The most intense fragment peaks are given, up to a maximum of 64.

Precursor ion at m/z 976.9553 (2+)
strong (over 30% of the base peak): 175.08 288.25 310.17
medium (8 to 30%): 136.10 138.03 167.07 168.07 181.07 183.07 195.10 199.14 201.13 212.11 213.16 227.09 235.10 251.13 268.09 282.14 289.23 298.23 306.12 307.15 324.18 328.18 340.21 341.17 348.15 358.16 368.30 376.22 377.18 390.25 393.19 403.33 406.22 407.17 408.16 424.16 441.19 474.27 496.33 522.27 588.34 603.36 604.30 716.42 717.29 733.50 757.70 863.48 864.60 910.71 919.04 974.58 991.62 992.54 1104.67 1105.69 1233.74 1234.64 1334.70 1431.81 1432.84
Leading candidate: NPET[Phospho]PTELQFIEADLR
Assignment confidence: 99%
Other possibilities: none in contention
Theoretical neutral mass: 1951.8928 Da
Error: +1.6 ppm
Bonds covered: 14 of 15
Protein: Nesprin-1 (Syne1, Q6ZWR6)
Organism: Mus musculus
Peak identities:
ion	m/z
y1+	175.08
b2-NH3+	195.10
b2+	212.11
y2+	288.25
b3-NH3+	324.18
b3+	341.17
y3+	403.33
b4-H3PO4+	424.16
y4+	474.27
y8++	496.33
b4+	522.27
y5+	603.36
y6+	716.42
y7+	863.48
y7+ iso1	864.60
y8+	991.62
y9+	1104.67
y9+ iso1	1105.69
y10+	1233.74
y10+ iso1	1234.64
y11+	1334.70
y12+	1431.81
y12+ iso1	1432.84

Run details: Sample origin: Mus musculus. Spectrometer: Orbitrap Fusion Lumos. The fragment scans are low resolution (about ±0.5 m/z).